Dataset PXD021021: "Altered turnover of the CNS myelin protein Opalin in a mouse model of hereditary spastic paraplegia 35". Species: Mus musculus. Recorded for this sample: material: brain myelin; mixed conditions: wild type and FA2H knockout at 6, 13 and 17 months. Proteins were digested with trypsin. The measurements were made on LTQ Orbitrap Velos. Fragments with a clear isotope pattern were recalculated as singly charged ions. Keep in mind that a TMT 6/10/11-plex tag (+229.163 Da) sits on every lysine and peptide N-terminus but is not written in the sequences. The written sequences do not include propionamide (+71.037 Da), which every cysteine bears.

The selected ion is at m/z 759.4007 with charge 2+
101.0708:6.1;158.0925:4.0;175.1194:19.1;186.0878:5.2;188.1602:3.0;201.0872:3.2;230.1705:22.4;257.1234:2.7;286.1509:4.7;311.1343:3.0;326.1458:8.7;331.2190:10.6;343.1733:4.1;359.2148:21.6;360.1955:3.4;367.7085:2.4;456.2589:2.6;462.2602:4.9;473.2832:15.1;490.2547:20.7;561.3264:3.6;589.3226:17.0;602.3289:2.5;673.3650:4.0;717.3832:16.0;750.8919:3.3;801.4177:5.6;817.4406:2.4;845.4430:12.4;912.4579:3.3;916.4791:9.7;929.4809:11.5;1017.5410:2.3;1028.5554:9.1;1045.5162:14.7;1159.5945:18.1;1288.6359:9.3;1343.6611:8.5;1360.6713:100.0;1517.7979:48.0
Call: EMVQQAELGQR [secure]
Modified residues: only the fixed ones
Mass error: -0.1 ppm
Share of listed intensity explained: 71%
Cleavages seen: 9 of 10
Protein match: Potassium/sodium hyperpolarization-activated cyclic nucleotide-gated channel 2 (Hcn2, O88703)
Protein positions: 673-683
Residues whose order the peaks leave open: G9-Q10
Matched peaks: 101.0708 -> immonium Q, 158.0925 -> y1-NH3+, 175.1194 -> y1+, 186.0878 -> internal GQ, 201.0872 -> internal AE, 230.1705 -> whole tag, 257.1234 -> internal QQ, 286.1509 -> y2-NH3+, 331.2190 -> a1+, 343.1733 -> y3-NH3+, 359.2148 -> b1+, 360.1955 -> y3+, 456.2589 -> y4-NH3+, 462.2602 -> a2+, 473.2832 -> y4+, 490.2547 -> b2+, 561.3264 -> a3+, 589.3226 -> b3+, 602.3289 -> y5+, 673.3650 -> y6+, 717.3832 -> b4+, 750.8919 -> prec-NH3++, 801.4177 -> y7+, 817.4406 -> a5+, 845.4430 -> b5+, 912.4579 -> y8-NH3+, 916.4791 -> b6+, 929.4809 -> y8+, 1028.5554 -> y9+, 1045.5162 -> b7+, 1159.5945 -> y10+, 1517.7979 -> prec+